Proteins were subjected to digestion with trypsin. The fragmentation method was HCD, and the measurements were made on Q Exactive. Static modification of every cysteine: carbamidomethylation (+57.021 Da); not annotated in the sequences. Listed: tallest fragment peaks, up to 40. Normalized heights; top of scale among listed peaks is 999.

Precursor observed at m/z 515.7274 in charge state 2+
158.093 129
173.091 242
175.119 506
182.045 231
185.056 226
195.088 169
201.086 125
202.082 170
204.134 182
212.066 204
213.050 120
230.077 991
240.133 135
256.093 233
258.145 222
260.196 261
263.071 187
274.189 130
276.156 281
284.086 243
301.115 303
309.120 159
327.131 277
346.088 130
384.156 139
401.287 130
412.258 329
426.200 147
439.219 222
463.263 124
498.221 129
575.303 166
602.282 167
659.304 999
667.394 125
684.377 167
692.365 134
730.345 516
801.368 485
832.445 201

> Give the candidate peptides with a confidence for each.
DNAAGYYEK
Probability correct: 99%
Alternatives: none close

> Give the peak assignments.
  202.082 a2
  212.066 b2-H2O
  213.050 b2-NH3
  230.077 b2
  258.145 y2-H2O
  276.156 y2
  284.086 b3-NH3
  301.115 b3
  327.131 YY internal
  384.156 GYY internal
  439.219 y3
  602.282 y4
  659.304 y5
  730.345 y6

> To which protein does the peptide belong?
Uncharacterized protein (aq_378, O66700), residues 289 to 297.

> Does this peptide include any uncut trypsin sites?
Missed sites: 0.

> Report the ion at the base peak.
m/z 659.304 corresponds to y5, i.e. the last 5 residues (GYYEK), charge 1+.